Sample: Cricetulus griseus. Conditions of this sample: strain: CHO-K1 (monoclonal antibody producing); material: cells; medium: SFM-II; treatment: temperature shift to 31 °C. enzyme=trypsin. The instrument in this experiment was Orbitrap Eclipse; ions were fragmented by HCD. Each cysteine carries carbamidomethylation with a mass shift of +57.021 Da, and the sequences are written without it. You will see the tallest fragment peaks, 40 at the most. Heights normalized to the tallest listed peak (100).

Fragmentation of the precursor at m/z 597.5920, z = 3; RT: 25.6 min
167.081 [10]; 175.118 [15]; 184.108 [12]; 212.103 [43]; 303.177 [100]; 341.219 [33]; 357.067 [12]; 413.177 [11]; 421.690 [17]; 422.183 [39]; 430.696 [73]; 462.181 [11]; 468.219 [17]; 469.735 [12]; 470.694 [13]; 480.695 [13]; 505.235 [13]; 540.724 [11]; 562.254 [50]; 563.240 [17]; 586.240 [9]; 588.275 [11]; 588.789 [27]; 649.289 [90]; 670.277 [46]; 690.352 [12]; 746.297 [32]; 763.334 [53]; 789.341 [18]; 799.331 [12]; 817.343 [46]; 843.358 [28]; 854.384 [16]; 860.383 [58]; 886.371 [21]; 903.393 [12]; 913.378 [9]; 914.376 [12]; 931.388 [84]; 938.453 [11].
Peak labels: y1 at 175.12, y2 at 303.18, y4 at 505.24, y5 at 562.25, y6 at 649.29, y7 at 763.33, y8 at 860.38, y8^2 at 430.70, b5 at 468.22, b7 at 670.28, b8 at 817.34, b9 at 931.39, y7-NH3 at 746.30, y8-NH3 at 843.36, y8-H2O^2 at 421.69, y8-NH3^2 at 422.18, b3-H2O at 212.10, b8-H2O at 799.33, b9-H2O at 913.38, a9 at 903.39, internal SHTS at 413.18
Shortlist:
1. AASHTSDFNPNSGSDQR (confident)
PTMs: none
Chemical formula: C71H107N25O30
Error: -4.1 ppm
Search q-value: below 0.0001
Measured neutral mass: 1789.754 Da